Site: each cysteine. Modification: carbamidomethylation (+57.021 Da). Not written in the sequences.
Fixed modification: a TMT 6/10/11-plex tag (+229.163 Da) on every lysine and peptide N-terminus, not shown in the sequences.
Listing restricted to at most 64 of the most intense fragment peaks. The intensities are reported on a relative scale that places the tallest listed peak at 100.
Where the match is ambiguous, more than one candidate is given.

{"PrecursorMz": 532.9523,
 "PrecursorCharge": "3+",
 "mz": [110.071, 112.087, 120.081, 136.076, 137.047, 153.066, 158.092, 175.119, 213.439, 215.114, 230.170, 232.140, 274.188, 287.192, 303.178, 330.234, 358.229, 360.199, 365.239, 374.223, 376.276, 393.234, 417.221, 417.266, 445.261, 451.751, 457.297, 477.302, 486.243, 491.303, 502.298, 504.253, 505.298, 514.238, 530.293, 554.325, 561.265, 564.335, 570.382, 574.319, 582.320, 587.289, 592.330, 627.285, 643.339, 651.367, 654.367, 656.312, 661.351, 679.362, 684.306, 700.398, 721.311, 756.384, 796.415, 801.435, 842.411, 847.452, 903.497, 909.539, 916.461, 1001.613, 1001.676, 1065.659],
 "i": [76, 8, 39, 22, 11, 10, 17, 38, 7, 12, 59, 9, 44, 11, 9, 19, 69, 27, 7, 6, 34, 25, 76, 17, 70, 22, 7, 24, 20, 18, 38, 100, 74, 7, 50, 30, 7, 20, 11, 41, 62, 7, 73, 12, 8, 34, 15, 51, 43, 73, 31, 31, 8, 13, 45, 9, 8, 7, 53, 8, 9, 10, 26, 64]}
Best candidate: SGAHVDFYDK (prob. 0.99)
Elemental formula: C67[13C]8H111N15[15N]2O21
Monoisotopic mass: 1595.8350 Da
Intensity explained: 27%
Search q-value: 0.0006
Protein match: Sepiapterin reductase (SPR, P35270)
Organism: Homo sapiens
Assigned peaks: 376.276 (y1); 491.303 (y2); 654.367 (y3); 801.435 (y4); 916.461 (y5); 374.223 (b2); 445.261 (b3); 582.320 (b4); 796.415 (b6); 417.266 (a3); 554.325 (a4); 110.071 (immonium H); 120.081 (immonium F); 136.076 (immonium Y); 230.170 (tag ion)

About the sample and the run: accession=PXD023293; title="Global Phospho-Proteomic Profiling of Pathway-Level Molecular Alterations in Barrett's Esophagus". The material is from Homo sapiens. Recorded for this sample: material: esophageal biopsy; multiplexed: Barrett's esophagus, paired adjacent normal and non-Barrett's control biopsies. The peptides result from digestion with trypsin. Which instrument? Q Exactive HF-X. Multiply charged fragments may be listed at their singly charged m/z, since the data were charge-deconvoluted.